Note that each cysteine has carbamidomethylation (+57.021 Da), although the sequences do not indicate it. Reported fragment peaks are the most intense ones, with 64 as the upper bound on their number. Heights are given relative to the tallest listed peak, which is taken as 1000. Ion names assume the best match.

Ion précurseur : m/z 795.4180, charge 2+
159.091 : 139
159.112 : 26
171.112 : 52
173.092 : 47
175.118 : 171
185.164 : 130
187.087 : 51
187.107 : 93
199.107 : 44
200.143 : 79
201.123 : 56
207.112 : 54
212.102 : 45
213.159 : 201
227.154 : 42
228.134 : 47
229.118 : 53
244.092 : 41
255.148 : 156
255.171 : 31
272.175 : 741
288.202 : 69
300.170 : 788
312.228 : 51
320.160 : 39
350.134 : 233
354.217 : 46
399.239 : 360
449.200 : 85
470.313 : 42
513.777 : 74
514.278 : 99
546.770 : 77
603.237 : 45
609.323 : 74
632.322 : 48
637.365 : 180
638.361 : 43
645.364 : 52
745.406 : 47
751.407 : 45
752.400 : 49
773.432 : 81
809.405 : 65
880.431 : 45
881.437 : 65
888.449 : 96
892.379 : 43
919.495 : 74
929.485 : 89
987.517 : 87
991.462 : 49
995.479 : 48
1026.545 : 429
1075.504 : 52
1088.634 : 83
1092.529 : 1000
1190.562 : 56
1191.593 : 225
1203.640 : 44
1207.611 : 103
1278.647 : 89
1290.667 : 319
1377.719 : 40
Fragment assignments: 175.118 y1 +R; 637.365 y5; 752.400 y6 +D; 881.437 y7 +E; 995.479 y8 +N; 1092.529 y9 +P; 546.770 y9(2+); 1191.593 y10 +V; 1290.667 y11 +V; 300.170 b2 +WI; 399.239 b3 +V; 1075.504 y9-NH3; 272.175 a2; 185.164 internal-IV-CO; 212.102 internal-PN; 213.159 internal-IV; 244.092 internal-NE; 312.228 internal-IVV; 603.237 internal-PNEDF; 159.091 W immonium
First choice: WIVVPNEDFITTR
Match probability: 99%
Close rivals: n/a
Elemental formula: C74H112N18O21
Theoretical neutral mass: 1588.8249 Da
Mass error: -2.2 ppm
Backbone bonds with an ion: 8 of 12
Source protein: Mechanosensitive ion channel family protein (SPO3437, Q5LMX5)
Position in protein: 325-337
Precursor neutral mass: 1588.821 Da
Probably mixed in: VSFDLPPSLVDAEAK [z=2] - 187.107 b2; 449.200 b4; 632.322 y6; 745.406 y7; 1026.545 y10

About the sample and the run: Species listed for the study: Alteromonas macleodii and Ruegeria pomeroyi DSS-3. The sample: strain: DSS-3; material: cells; medium: acetate. Enzymatic digestion was performed using trypsin. The instrument in this experiment was Orbitrap Fusion.